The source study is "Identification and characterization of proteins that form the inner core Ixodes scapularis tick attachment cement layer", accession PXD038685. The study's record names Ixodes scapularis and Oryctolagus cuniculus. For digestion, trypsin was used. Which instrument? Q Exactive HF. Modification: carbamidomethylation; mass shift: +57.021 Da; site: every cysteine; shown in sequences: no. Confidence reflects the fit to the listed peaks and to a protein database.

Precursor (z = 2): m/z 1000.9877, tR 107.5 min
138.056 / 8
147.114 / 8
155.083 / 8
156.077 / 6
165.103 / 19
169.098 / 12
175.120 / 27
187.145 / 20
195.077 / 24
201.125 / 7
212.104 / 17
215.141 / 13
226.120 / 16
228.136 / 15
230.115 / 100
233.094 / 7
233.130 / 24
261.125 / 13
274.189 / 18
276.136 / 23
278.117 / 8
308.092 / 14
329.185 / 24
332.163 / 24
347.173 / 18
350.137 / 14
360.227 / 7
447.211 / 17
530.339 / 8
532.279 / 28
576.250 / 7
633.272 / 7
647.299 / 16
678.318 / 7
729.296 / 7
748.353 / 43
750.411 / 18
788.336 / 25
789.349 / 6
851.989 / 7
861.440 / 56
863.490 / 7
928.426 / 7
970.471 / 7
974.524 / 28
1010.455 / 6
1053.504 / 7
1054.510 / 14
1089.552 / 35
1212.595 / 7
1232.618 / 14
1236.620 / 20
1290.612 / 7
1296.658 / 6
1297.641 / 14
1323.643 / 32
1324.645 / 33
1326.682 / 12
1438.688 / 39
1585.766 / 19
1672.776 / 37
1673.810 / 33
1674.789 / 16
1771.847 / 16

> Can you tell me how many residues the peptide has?
The peptide has 17 residues.

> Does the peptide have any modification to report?
No reportable modification.

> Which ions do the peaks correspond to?
y1 +R: 175.12
y2 +V: 274.19
y4 +EE: 532.28
y5 +D: 647.30
y6 +T: 748.35
y7 +L: 861.44
y8 +I: 974.52
y9 +D: 1089.55
y10 +F: 1236.62
y11 +S: 1323.64
y12 +D: 1438.69
y13 +F: 1585.77
y14 +S: 1672.78
y15 +V: 1771.85
b2 +TQ: 230.12
b3 +V: 329.19
b6 +SFD: 678.32
b2-H2O: 212.10
LT-CO internal: 187.15
LT internal: 215.14
QV internal: 228.14
SFD internal: 350.14
y11 isotope: 1324.65

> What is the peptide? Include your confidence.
{"TQVSFDSFDILTDEEVR": 0.99}